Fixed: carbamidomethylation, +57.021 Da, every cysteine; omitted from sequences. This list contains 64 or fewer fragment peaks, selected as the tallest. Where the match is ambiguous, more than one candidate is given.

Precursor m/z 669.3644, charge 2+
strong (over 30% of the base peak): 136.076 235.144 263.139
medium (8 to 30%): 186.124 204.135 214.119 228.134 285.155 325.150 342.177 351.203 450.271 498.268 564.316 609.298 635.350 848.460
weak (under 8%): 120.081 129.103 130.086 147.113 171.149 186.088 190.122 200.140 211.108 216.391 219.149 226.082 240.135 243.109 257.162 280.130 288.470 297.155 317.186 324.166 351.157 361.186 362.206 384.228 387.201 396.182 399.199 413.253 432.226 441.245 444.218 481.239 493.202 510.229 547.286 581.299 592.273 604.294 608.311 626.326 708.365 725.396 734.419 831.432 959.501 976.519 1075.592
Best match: YVVQNVANVFGK
Reliability: 99%
Modified residues: none; Explained intensity: 82%; Bond coverage: 10 of 11; Species: Proteus mirabilis; Observed mass: 1336.714 Da
Peak labels:
120.081  imm F
129.103  y1-H2O
130.086  y1-NH3
136.076  imm Y
147.113  y1
186.088  internal AN
186.124  y2-H2O
200.140  internal VQ-CO
204.135  y2
214.119  internal NV
228.134  internal VQ
235.144  a2
243.109  internal QN
263.139  b2
285.155  internal NVA
342.177  internal VQN
351.203  y3
361.186  internal NVF
362.206  b3
399.199  internal NVAN
432.226  internal ANVF
441.245  internal VVQN
450.271  y4
547.286  y5-NH3
564.316  y5
635.350  y6
734.419  y7
831.432  y8-NH3
848.460  y8
959.501  y9-NH3
976.519  y9
1075.592  y10

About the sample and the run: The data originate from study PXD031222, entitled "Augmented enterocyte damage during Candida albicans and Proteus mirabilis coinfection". The study covers Candida albicans and Proteus mirabilis HI4320. The study asks why coinfection of enterocytes with Candida albicans and Proteus mirabilis causes more host cell damage than either microbe alone. For proteomics, P. mirabilis was grown in plain cell culture medium (KBM) or in Candida-conditioned KBM (CCM) for 5 h. Bacterial pellets (proteome) and supernatants (secretome) were analysed to compare hemolysin HpmA abundance. Conditions of this sample: strain: HI4320; medium: KBM cell culture medium; treatment: none (unconditioned medium); time: 5 h. Protease: trypsin. The instrument used was Q Exactive HF.